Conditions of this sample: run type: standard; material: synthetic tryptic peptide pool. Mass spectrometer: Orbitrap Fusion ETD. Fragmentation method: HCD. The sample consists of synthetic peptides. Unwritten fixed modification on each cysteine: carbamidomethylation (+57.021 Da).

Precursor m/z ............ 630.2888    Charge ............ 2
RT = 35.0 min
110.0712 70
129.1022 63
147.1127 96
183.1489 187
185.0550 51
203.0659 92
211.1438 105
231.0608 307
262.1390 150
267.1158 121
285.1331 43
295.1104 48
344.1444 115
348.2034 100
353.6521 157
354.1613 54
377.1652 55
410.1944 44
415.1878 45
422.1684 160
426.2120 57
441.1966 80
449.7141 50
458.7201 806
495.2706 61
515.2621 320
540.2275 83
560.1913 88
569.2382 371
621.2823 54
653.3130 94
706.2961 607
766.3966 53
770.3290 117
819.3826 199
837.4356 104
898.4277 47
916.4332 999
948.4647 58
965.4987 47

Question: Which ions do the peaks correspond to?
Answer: 147.1127 y1 +K, 262.1390 y2 +D, 422.1684 y3 +C, 569.2382 y4 +F, 706.2961 y5 +H, 353.6521 y5++, 819.3826 y6 +I, 410.1944 y6++, 916.4332 y7 +P, 458.7201 y7++, 515.2621 y8++ +L, 231.0608 b2 +DD, 344.1444 b3 +L, 441.1966 b4 +P, 129.1022 y1-H2O, 898.4277 y7-H2O, 449.7141 y7-H2O++, 203.0659 a2, 621.2823 p-H2O++, 183.1489 internal LP-CO, 211.1438 internal LP, 285.1331 internal HF, 348.2034 internal PIH, 495.2706 internal PIHF, 560.1913 internal HFCD, 770.3290 internal PIHFCD, 110.0712 immonium H

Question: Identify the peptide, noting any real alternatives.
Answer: DDLPIHFCDK
How sure: very strong
Alternatives: nothing close
Likely also present: M[Oxidation]FQAILYDDK, charge 2, m/z 630.30; its peaks: 295.1104 b2, 377.1652 y3, 540.2275 y4, 653.3130 y5, 766.3966 y6, 837.4356 y7, 965.4987 y8